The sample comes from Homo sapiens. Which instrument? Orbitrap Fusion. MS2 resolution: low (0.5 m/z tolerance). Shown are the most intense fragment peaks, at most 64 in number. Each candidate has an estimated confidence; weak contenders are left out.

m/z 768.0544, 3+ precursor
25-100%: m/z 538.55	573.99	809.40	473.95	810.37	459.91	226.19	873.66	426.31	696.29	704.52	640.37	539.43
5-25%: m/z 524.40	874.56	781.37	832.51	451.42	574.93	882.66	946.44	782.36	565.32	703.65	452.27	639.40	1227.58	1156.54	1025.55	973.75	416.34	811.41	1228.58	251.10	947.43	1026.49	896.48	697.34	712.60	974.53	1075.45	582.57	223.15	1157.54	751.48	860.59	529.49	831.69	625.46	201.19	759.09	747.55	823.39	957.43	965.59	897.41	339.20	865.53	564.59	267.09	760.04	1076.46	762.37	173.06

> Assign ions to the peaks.
m/z 226.19: y2 +AK[Label:13C(6)15N(2)]
m/z 339.20: y3 +I
m/z 426.31: y4 +S
m/z 640.37: y6 +TI
m/z 896.48: y8 +QQ
m/z 1025.55: y9 +E
m/z 1156.54: y10 +M
m/z 1227.58: y11 +A
m/z 747.55: y13++ +HE
m/z 696.29: b6
m/z 809.40: b7 +I
m/z 946.44: b8 +H
m/z 473.95: b8++
m/z 1075.45: b9 +E
m/z 538.55: b9++
m/z 573.99: b10++ +A
m/z 639.40: b11++ +M
m/z 882.66: b15++
m/z 751.48: y7-NH3
m/z 873.66: b15-H2O++
m/z 781.37: a7
m/z 762.37: precursor-H2O+++
m/z 697.34: b6 isotope
m/z 947.43: b8 isotope
m/z 1076.46: b9 isotope
m/z 1157.54: y10 isotope
m/z 1228.58: y11 isotope

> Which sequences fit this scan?
EDDR[Label:13C(6)15N(4)]VAIHEAMEQQTISIAK[Label:13C(6)15N(2)]
Probability: 0.99

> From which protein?
DNA replication licensing factor MCM5 (MCM5, P33992), residues 452 to 471.

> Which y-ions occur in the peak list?
y2, y3, y4, y6, y8, y9, y10, y11 and y13.

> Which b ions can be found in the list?
b6, b7, b8, b9, b10, b11 and b15.